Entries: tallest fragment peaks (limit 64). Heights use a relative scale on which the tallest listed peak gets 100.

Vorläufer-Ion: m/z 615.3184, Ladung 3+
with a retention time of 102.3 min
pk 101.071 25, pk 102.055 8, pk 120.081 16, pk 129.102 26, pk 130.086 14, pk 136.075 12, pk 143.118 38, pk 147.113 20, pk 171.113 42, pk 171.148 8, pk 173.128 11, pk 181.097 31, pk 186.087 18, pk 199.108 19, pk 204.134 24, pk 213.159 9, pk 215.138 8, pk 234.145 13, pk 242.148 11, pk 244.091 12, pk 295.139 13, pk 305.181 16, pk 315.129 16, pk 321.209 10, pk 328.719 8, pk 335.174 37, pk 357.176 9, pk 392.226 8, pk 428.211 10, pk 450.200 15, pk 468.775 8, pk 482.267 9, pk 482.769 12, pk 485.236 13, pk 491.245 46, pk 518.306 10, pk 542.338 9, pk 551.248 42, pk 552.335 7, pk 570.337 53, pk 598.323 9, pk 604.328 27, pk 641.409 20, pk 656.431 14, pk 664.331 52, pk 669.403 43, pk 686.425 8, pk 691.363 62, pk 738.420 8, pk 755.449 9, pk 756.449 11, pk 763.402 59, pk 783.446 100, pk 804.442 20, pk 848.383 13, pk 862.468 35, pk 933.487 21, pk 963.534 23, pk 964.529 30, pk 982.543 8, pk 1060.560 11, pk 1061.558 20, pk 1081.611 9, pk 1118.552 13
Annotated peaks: 101.07: immonium Q | 102.06: immonium E | 129.10: y1-H2O+ | 130.09: y1-NH3+ | 143.12: a2+ | 147.11: y1+ | 171.11: b2+ | 234.15: y2+ | 305.18: y3+ | 315.13: int. QDA | 357.18: int. LQD | 428.21: int. LQDA | 485.24: b5+ | 491.25: y5+ | 598.32: b6+ | 604.33: y6+ | 691.36: y7+ | 804.44: y8+ | 933.49: y9+ | 1061.56: y10+ | 1118.55: y11+
Ranking:
#1 GLQDALQGQELSLGEASK, secure, 99%
Modified residues: none | Monoisotopic mass: 1842.9323 Da | Mass error: +0.6 ppm | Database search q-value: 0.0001 | Protein match: Spectrin beta chain, erythrocytic (Sptb, P15508) | Order taken from the database: G1-L2, Q3-A5, G14-E15
Apparently also in the isolation window: IRVNSVNPTVVLTDMGK/3 at m/z 615.01, with 204.13: y2+ | 335.17: y3+ | 450.20: y4+ | 551.25: y5+ | 570.34: b5+ | 664.33: y6+ | 669.40: b6+ | 763.40: y7+ | 783.45: b7+ | 862.47: y8+

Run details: The sample derives from Mus musculus. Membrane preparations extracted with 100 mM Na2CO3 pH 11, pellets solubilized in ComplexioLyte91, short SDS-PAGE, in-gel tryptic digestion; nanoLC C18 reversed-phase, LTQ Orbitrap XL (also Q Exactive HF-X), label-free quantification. The sample: genotype: wild type; material: lung; extract: integral membrane fraction (carbonate-extracted); time: adult. Digestion of the proteins employed trypsin.